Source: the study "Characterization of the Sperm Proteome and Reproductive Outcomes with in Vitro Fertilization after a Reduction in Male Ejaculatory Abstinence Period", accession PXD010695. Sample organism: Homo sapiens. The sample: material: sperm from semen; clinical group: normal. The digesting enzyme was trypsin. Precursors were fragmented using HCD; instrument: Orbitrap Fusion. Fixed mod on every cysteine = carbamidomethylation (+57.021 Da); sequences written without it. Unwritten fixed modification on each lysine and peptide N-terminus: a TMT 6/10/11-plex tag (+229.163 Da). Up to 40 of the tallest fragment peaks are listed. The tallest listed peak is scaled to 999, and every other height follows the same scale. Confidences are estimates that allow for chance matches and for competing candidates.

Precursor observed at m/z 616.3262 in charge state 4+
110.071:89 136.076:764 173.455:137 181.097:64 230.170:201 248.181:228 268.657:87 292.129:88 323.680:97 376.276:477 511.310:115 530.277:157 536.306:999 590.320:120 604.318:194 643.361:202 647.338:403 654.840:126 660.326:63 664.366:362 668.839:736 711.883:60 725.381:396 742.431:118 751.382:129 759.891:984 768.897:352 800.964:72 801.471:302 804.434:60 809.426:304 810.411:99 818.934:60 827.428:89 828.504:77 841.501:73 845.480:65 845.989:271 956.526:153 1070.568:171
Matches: {"N[+0.9840]GQLVVDNHEISVYQCK": "95%"}
PTMs: deamidation on N1 | Chemical formula: C101[13C]8H174N26[15N]2O34S | Precursor error: +3.2 ppm | Backbone bonds with an ion: 14 of 16 | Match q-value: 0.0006 | Taxon: Homo sapiens | Precursor neutral mass: 2461.276 Da
What each peak is:
y1+ 376.276
y2+ 536.306
y2++ 268.657
y3+ 664.366
y4+ 827.428
b3+ 530.277
b4+ 643.361
b5+ 742.431
b6+ 841.501
b7+ 956.526
b8+ 1070.568
b9++ 604.318
b10++ 668.839
b11++ 725.381
b12++ 768.897
y3-NH3+ 647.338
b10-NH3++ 660.326
b12-H2O++ 759.891
b13-H2O++ 809.426
internal YQ 292.129
Imm-H 110.071
Imm-Y 136.076
cleaved tag 230.170